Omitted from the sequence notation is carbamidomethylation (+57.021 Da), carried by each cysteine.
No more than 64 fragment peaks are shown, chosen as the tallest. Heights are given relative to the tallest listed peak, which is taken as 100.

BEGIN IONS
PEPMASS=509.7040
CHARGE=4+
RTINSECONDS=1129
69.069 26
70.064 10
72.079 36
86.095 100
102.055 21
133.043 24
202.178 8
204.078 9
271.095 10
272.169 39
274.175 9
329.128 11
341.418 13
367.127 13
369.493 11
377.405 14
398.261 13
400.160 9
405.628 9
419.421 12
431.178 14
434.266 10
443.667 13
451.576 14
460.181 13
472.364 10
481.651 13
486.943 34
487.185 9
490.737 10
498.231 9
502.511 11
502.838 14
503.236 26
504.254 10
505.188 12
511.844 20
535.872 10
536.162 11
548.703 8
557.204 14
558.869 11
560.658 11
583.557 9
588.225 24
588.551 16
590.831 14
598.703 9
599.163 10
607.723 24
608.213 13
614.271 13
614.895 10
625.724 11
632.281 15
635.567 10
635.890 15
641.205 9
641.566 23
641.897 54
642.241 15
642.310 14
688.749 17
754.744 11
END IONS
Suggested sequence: none found
Measured neutral mass: 2034.787 Da

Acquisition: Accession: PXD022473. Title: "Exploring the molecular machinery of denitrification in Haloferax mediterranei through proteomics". The specimen is from Haloferax mediterranei ATCC 33500. Recorded for this sample: strain: R-4 (ATCC 33500); material: membrane fraction (detergent micelles); genotype: wild type; treatment: anaerobic with 50 mM nitrate (denitrifying); time: 6 days anaerobic incubation; medium: 20% salt water with 0.5% yeast extract; extract: Triton X-100 solubilised membrane proteins; method: reversed-phase peptide LC, positive ESI QTOF, Auto MS/MS. Cleavage enzyme: trypsin. Fragmentation was done with CID.